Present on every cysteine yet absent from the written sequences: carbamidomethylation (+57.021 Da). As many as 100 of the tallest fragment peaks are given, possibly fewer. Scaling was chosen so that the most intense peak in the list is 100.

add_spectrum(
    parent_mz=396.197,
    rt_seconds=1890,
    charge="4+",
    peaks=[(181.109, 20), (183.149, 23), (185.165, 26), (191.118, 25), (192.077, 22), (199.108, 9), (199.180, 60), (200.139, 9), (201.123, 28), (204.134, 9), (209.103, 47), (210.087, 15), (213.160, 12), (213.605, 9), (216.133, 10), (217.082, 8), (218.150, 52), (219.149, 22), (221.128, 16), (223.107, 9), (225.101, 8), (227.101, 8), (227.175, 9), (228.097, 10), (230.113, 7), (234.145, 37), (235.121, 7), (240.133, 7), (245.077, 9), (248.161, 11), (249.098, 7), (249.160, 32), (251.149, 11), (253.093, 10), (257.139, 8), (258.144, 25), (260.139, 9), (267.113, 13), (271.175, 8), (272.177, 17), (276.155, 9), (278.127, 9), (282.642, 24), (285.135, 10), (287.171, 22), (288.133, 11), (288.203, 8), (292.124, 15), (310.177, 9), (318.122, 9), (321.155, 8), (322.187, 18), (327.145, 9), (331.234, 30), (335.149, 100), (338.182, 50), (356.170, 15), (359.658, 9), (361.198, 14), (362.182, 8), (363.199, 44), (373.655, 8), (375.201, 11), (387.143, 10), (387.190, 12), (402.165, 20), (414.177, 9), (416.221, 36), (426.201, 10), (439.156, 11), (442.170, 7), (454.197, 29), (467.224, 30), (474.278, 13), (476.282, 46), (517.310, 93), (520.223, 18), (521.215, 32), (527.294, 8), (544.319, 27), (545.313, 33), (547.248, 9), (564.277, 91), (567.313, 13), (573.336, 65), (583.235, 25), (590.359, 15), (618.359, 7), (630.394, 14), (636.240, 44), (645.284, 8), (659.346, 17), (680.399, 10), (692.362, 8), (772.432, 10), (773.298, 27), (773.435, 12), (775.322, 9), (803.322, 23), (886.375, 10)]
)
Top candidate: LAHFVQLHDADCR
Assignment confidence: 0.90
PTMs: only the fixed ones
Explained intensity: 12%
Protein match: Radial spokehead-like protein (LMXM_07_0930, E9ALB0)
Protein positions: 193-205
Organism: Leishmania mexicana
Measured neutral mass: 1580.759 Da
Assignments: y2 335.149 | y4 521.215 | y5 636.240 | y6 773.298 | y7 886.375 | b3 322.187 | y2-NH3 318.122

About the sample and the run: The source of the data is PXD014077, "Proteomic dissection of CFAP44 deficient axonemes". Sampled organism(s): Leishmania mexicana MHOM/GT/2001/U1103. Recorded for this sample: strain: MHOM/GT/2001/U1103 Cas9 T7; material: flagellar skeletons (axonemes) of promastigotes; genotype: parental (Cas9 T7); extract: detergent- and salt-insoluble flagellar skeleton fraction. For digestion, trypsin was used. The instrument in this experiment was Q Exactive; ions were fragmented by HCD.